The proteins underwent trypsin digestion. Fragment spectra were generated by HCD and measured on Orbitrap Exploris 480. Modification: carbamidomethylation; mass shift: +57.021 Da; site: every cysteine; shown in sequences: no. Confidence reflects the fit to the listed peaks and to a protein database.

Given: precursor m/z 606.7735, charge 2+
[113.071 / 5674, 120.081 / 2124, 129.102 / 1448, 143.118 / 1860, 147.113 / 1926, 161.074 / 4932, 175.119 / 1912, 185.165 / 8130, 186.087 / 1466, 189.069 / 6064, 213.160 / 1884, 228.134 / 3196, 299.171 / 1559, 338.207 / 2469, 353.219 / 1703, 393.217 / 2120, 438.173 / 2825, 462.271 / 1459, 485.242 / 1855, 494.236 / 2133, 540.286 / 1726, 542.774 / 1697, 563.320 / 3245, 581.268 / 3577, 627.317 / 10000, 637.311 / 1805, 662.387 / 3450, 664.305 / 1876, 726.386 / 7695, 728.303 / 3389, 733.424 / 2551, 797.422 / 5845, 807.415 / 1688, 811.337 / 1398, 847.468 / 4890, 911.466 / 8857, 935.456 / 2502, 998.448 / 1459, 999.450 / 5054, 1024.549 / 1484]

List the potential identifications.
[-17.0265]-QLLM[+15.9949]M[+15.9949]SGFDR (confidence 0.99)

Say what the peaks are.
581.268 (y5); 728.303 (y6); 438.173 (y7^2); 338.207 (b3); 494.236 (y4); 120.081 (imm F); 175.119 (y1); 664.305 (y6-CH4SO); 485.242 (b4); 811.337 (y7-CH4SO)
Likely co-fragmented peptide: GMINAVSFM[+15.9949]VK (2+, m/z 606.81): 147.113 (y1); 189.069 (b2); 393.217 (y3); 540.286 (y4); 627.317 (y5); 726.386 (y6); 797.422 (y7); 911.466 (y8); 1024.549 (y9)